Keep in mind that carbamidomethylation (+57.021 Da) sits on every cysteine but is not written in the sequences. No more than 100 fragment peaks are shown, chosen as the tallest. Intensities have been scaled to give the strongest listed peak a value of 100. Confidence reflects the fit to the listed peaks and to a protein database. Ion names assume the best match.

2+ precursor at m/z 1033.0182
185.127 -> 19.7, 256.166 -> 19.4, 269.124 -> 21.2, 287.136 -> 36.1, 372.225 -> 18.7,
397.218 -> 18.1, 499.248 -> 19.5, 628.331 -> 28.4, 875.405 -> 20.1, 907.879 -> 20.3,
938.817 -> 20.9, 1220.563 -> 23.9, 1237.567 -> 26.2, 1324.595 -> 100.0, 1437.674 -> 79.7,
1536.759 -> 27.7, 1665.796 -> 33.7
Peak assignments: y1 at 185.13, y2 at 256.17, y4 at 499.25, y7 at 875.41, y10 at 1237.57, y11 at 1324.60, y12 at 1437.67, y13 at 1536.76, y14 at 1665.80, b3 at 287.14, b6 at 628.33, y10-NH3 at 1220.56, b3-H2O at 269.12
Sequence: ATNIEVLSNTFQFTNEAR(+10) (high, 99%)
Modifications: a heavy SILAC label on R18
Mass error: +3.2 ppm
Share of listed intensity explained: 85%
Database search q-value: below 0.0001
Source protein: Cold shock domain-containing protein E1 (CSDE1, O75534)
Observed mass: 2064.022 Da

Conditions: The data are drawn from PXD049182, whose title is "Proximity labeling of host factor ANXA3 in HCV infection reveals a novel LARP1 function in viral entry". Recorded for this sample: organism: Homo sapiens; hepatitis C virus; strain: Huh7.5; material: cell lysate streptavidin pull-down; extract: biotinylated proteins, streptavidin enrichment, in-gel trypsin digest. enzyme=trypsin. These are HCD spectra acquired on Q Exactive.